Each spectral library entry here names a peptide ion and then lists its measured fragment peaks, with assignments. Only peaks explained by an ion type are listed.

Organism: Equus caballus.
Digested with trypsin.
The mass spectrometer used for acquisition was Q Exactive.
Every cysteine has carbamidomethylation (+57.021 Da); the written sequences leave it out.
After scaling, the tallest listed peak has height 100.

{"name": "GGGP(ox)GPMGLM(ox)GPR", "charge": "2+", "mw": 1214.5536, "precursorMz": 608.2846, "mass_to_charge": [115.051, 175.119, 228.098, 268.129, 285.120, 324.130, 329.193, 342.141, 412.229, 476.230, 582.337, 646.335, 713.377, 777.376, 810.429, 867.451, 874.428, 931.451, 980.500, 1044.499], "rel_int": [15, 33, 23, 26, 39, 19, 35, 19, 18, 16, 74, 74, 30, 38, 100, 62, 100, 45, 27, 34], "assignment": ["b2", "y1", "internal GGP(ox)", "internal P(ox)GP", "b4", "b5-H2O", "y3", "b5", "y4-CH4SO", "y4", "y6-CH4SO", "y6", "y7-CH4SO", "y7", "y8-CH4SO", "y9-CH4SO", "y8", "y9", "y10-CH4SO", "y10"]}
Assignment confidence: highly likely

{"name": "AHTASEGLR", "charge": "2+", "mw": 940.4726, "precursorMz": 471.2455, "mass_to_charge": [110.072, 158.092, 175.119, 181.109, 209.103, 239.114, 310.151, 328.198, 345.225, 435.726, 561.299, 632.336, 715.373, 733.384, 852.433], "rel_int": [71, 14, 30, 33, 100, 8, 7, 6, 18, 3, 11, 28, 13, 52, 22], "assignment": ["Imm-H", "y1-NH3", "y1", "a2", "b2", "internal HT", "b3", "y3-NH3", "y3", "y8(2+)", "y5", "y6", "y7-H2O", "y7", "y8-H2O"]}
Assignment confidence: almost certain